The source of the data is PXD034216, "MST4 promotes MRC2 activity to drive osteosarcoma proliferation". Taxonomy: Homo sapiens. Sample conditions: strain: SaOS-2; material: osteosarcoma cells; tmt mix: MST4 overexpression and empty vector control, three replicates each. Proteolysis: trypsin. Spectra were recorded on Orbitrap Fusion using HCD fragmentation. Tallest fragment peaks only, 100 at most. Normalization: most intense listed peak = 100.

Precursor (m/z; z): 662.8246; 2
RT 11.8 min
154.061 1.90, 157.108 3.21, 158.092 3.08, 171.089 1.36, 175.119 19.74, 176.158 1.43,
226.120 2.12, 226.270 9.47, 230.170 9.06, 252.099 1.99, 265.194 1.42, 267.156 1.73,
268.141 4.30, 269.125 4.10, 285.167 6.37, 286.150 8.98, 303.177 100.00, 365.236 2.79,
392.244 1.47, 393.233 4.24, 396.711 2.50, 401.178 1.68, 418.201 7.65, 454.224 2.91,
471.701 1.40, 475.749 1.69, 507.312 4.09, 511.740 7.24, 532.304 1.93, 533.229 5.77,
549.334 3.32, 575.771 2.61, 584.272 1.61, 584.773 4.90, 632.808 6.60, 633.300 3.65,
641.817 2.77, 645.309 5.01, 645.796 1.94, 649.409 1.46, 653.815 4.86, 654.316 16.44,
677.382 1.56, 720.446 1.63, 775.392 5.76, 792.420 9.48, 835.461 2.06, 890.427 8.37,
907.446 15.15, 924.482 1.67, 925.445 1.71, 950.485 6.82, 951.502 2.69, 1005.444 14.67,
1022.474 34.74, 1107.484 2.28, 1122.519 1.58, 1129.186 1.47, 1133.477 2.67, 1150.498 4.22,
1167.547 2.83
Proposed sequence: (tmt)-YRQDDDQR
Reliability: very strong, 99%
Modifications: a TMT 6/10/11-plex tag on the N-terminus
Calculated mass: 1323.6370 Da
Precursor error: -1.8 ppm
Share of listed intensity explained: 75%
Bonds covered: 6 of 7
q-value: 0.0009
Organism: Homo sapiens
Order not shown by the fragments: Q3-D4
Explained peaks:
303.177 → y2
1022.474 → b6
175.119 → y1
654.316 → prec-NH3 2+
907.446 → b5
1005.444 → b6-NH3
792.420 → b4
230.170 → tag ion
286.150 → y2-NH3
890.427 → b5-NH3
418.201 → y3
511.740 → b6 2+
285.167 → y2-H2O
533.229 → y4
775.392 → b4-NH3
653.815 → prec-H2O 2+
393.233 → b1
549.334 → b2
157.108 → y1-H2O
158.092 → y1-NH3
454.224 → b5 2+
365.236 → a1
575.771 → b7 2+
396.711 → b4 2+
532.304 → b2-NH3
401.178 → y3-NH3